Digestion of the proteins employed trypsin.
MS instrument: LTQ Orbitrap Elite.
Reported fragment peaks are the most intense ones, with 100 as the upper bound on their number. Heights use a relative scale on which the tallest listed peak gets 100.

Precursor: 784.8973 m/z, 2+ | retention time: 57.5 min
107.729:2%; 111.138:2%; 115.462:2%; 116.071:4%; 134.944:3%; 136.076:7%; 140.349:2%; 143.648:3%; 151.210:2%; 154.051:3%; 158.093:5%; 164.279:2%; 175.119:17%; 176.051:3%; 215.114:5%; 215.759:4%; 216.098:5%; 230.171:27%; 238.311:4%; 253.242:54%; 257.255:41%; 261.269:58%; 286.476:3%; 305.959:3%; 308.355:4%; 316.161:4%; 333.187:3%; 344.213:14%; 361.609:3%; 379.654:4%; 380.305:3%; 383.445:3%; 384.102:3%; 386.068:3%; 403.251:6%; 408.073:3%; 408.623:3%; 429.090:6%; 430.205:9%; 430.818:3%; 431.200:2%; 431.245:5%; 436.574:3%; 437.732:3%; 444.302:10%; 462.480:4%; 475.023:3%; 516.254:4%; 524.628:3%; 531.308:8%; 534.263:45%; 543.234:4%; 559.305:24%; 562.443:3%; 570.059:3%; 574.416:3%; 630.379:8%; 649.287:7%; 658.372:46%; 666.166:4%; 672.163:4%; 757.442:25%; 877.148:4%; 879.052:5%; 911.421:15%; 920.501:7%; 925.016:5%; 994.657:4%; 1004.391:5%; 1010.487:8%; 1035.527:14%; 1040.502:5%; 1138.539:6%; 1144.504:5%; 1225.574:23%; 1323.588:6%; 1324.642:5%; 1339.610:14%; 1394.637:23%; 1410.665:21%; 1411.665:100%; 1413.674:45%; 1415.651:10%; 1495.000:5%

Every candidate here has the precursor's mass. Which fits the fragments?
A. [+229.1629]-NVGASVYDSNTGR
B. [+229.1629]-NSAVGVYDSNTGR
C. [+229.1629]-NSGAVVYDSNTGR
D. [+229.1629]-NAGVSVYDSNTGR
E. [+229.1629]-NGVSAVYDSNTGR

[+229.1629]-NSGAVVYDSNTGR, choice C.

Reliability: 0.99
Peak labels: Y immonium = 136.076; y1-NH3 = 158.093; y1 = 175.119; y2-NH3 = 215.114; internal SGA = 216.098; intact tag = 230.171; y3-NH3 = 316.161; y3 = 333.187; b1 = 344.213; a2 = 403.251; y4-NH3 = 430.205; b2 = 431.245; y5-H2O = 516.254; a4 = 531.308; y5 = 534.263; b4 = 559.305; a5 = 630.379; y6 = 649.287; b5 = 658.372; b6 = 757.442; y8 = 911.421; b7 = 920.501; y9 = 1010.487; b8 = 1035.527; y11 = 1138.539; y12 = 1225.574